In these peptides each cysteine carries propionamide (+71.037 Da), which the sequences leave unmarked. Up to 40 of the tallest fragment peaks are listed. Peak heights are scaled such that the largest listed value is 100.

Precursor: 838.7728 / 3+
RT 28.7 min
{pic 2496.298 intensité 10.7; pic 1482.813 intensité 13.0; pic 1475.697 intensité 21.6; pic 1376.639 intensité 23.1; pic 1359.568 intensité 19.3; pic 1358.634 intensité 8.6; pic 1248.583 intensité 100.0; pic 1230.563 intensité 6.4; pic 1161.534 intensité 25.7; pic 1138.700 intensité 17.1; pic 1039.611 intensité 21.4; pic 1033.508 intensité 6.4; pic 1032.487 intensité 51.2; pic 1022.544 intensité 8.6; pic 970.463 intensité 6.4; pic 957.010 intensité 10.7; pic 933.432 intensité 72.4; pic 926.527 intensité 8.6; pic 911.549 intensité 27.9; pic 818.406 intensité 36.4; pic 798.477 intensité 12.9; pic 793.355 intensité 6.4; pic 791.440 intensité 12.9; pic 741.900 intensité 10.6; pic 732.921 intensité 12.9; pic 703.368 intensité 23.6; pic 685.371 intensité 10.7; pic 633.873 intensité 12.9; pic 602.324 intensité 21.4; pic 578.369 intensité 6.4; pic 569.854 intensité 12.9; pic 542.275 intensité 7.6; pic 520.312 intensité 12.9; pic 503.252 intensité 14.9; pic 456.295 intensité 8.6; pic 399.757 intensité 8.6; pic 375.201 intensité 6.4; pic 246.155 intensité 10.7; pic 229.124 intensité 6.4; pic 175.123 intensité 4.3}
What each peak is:
  246.155 y2
  375.201 y3
  503.252 y4
  520.312 b9 2+
  569.854 b10 2+
  602.324 y5
  633.873 b11 2+
  685.371 y6-H2O
  703.368 y6
  741.900 b13 2+
  791.440 b14 2+
  798.477 b7
  818.406 y7
  911.549 b8
  933.432 y8
  957.010 b17 2+
  1032.487 y9
  1039.611 b9
  1138.700 b10
  1161.534 y10
  1230.563 y11-H2O
  1248.583 y11
  1358.634 y12-H2O
  1376.639 y12
  1475.697 y13
  1482.813 b13
Best hit: KKLEADLIQVQSEVDDTVQEAR
Probability: 0.99
Elemental formula: C106H180N30O40
Monoisotopic mass: 2513.2973 Da
Matched intensity: 83%
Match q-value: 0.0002
Residues the ladder does not order: K1-L7, A21-R22

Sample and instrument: Biological source: Dicentrarchus labrax. Sample details: run type: pooled QC. Digested with trypsin. The measurements were made on TripleTOF 5600.